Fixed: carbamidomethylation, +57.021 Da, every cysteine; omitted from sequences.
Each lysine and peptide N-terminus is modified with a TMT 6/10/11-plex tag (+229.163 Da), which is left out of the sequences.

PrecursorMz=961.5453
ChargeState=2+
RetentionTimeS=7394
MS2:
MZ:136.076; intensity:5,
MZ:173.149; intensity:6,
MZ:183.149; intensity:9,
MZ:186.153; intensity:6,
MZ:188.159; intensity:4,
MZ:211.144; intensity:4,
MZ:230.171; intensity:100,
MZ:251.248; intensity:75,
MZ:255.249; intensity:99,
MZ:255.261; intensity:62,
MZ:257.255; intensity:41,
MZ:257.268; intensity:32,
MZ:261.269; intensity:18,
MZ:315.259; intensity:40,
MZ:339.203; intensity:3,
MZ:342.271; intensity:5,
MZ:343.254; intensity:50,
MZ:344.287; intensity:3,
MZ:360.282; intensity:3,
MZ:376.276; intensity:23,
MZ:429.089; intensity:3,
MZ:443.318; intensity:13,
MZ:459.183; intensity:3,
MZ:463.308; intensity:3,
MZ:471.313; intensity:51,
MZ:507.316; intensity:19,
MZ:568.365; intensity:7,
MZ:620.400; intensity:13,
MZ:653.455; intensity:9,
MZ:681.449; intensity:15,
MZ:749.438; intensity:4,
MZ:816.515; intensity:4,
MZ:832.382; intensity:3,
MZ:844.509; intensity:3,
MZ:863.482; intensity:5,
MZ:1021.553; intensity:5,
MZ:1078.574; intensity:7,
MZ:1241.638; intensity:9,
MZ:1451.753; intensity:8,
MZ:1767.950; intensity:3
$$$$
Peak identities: 376.28: y1, 507.32: y2, 620.40: y3, 749.44: y4, 863.48: y5, 1021.55: y7, 1078.57: y8, 1241.64: y9, 343.25: b1, 471.31: b2, 568.37: b3, 681.45: b4, 844.51: b5, 315.26: a1, 443.32: a2, 653.46: a4, 816.52: a5, 339.20: int(QPI), 136.08: immonium Y, 230.17: intact tag
Suggested sequence: IQPIYGGTNEIMK
Conf.: secure
Close rivals: none
Modifications: only the fixed ones
Share of listed intensity explained: 50%
Bond coverage: 11 of 12
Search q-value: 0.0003
Protein match: Long-chain specific acyl-CoA dehydrogenase, mitochondrial (A0A3Q2FTE3)
Location: 374-386
Measured neutral mass: 1921.076 Da

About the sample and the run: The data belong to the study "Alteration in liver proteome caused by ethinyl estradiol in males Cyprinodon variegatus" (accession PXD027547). This one is from Cyprinodon variegatus. The sample: run type: fraction series; material: liver; sex: male; TMT mix: 5 ethinyl estradiol 100 ng/L pools and 5 solvent control (DMSO) pools; time: 7 days exposure. The sample was digested using trypsin. Acquisition instrument: LTQ Orbitrap Elite.